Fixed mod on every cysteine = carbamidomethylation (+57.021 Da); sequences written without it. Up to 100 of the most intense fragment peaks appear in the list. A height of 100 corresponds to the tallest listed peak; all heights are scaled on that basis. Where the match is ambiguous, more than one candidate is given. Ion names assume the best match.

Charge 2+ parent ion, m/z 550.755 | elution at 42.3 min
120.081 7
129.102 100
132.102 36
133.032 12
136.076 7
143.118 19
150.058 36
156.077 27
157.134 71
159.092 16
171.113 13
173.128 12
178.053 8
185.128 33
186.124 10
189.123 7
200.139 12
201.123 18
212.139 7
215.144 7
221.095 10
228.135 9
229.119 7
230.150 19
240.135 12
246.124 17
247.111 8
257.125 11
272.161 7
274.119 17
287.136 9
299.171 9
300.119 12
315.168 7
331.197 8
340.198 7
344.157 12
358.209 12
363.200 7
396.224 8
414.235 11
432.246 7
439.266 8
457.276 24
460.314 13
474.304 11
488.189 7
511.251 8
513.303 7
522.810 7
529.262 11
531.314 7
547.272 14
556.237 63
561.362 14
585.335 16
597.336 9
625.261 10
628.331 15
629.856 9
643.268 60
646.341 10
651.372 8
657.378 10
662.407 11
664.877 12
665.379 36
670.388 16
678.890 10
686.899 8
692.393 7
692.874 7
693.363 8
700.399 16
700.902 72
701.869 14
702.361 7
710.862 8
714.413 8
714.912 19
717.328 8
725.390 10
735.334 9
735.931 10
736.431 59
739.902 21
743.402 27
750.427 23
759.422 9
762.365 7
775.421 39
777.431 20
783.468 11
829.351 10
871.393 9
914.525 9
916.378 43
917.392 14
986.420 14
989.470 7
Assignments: 156.08 (y1) | 257.13 (y2) | 344.16 (y3) | 556.24 (y5) | 643.27 (y6) | 829.35 (y7) | 916.38 (y8) | 185.13 (b2) | 272.16 (b3) | 625.26 (y6-18) | 157.13 (a2) | 300.12 (internal-SPD) | 159.09 (immonium W)
Candidate peptides:
  AISWSPDSTH, 99%
Monoisotopic mass: 1099.4934 Da
Matched intensity: 23%
Bond coverage: 7 of 9
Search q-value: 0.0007
Protein match: WD repeat-containing protein 1 (WDR1, O75083)
Species: Homo sapiens
Precursor neutral mass: 1099.495 Da
Peptide ends: one end was not made by the enzyme
Stretches of unproven order: A1-I2, P6-D7

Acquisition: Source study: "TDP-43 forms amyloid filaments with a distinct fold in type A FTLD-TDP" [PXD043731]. Sample origin: Homo sapiens. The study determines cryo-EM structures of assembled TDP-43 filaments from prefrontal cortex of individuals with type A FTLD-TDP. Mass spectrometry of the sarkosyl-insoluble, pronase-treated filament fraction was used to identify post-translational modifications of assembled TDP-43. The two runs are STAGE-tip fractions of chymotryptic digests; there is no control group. The digestion used chymotrypsin. Precursors were fragmented using HCD; instrument: Orbitrap Eclipse.